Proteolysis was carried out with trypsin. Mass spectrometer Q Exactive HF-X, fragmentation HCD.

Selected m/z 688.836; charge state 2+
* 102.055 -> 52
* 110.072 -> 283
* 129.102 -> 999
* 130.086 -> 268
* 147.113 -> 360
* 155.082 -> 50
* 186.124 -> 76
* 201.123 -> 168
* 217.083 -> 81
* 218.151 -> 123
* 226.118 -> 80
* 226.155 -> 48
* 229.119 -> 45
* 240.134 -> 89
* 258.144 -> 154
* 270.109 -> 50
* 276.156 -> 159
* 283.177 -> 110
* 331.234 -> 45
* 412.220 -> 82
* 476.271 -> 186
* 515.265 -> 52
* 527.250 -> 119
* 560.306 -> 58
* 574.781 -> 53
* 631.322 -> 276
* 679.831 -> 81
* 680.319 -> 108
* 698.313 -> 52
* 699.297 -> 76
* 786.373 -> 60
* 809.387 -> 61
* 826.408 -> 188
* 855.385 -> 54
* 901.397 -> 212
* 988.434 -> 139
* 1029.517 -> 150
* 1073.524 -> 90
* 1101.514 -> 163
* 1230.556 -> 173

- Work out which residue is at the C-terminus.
  K (lysine).

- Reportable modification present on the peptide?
  No.

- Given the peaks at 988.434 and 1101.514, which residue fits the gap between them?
  Taking the difference yields 113.080, in agreement with leucine or isoleucine (L/I), residue mass 113.084.

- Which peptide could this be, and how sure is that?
  DLGERQSDSLEK
Reliability: very high, 99%

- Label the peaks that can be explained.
  102.055 immonium E | 129.102 y1-H2O | 130.086 y1-NH3 | 147.113 y1 | 201.123 a2 | 229.119 b2 | 258.144 a3 | 276.156 y2 | 476.271 y4 | 574.781 y10^2 | 631.322 y11^2 | 679.831 precursor-H2O^2 | 680.319 precursor-NH3^2 | 786.373 b7 | 901.397 b8 | 988.434 b9 | 1073.524 y9-H2O | 1101.514 b10 | 1230.556 b11

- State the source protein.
  Mediator of RNA polymerase II transcription subunit 12 (Med12, A2AGH6), residues 1624 to 1635.

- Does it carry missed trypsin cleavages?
  1 missed: after R5.

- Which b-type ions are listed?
  b2, b7, b8, b9, b10 and b11.